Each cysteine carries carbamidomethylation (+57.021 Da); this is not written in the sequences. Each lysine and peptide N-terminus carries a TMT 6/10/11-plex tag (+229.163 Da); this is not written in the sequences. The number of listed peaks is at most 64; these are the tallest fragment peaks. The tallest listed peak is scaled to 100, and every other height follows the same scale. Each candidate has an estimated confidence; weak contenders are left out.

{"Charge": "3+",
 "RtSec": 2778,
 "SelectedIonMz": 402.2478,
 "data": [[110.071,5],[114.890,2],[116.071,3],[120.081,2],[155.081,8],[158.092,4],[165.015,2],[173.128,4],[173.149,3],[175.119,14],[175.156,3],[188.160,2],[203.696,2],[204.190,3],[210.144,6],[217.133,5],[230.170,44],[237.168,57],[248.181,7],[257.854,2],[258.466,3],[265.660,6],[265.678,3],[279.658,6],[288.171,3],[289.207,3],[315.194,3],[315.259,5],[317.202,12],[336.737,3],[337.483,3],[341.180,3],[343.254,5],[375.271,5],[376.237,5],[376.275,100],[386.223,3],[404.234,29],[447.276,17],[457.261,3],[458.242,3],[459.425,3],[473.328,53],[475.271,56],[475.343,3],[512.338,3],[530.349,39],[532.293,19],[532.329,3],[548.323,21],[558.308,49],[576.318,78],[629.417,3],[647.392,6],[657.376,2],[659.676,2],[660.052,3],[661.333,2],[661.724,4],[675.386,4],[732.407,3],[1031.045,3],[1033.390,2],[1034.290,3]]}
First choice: SSATVGPK, 99%
Mods: only the fixed ones
Calculated monoisotopic mass: 1203.7229 Da
Matched intensity: 78%
Cleavages seen: 7 of 7
Taxon: Mus musculus
Order not shown by the fragments: none
Ions assigned: y1 +K (376.275); y2 +P (473.328); y2²⁺ (237.168); y3 +G (530.349); y3²⁺ (265.678); y4 +V (629.417); b1 +S (317.202); b2 +S (404.234); b3 +A (475.271); b4 +T (576.318); b5 +V (675.386); b6 +G (732.407); y3-H2O (512.338); b2-H2O (386.223); b3-H2O (457.261); b4-H2O (558.308); b5-H2O (657.376); a1 (289.207); a2 (376.237); a3 (447.276); a4 (548.323); a5 (647.392); internal-GP (155.081); cleaved tag (230.170)

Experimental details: This one is from Mus musculus. Sample conditions: material: primary lung fibroblasts; tmt channels: control, hypoosmotic, hyperosmotic, low temperature, high temperature (duplicates) mixed in one run. Peptides were produced with trypsin as the protease. Fragmentation was carried out by HCD, with Q Exactive as the instrument.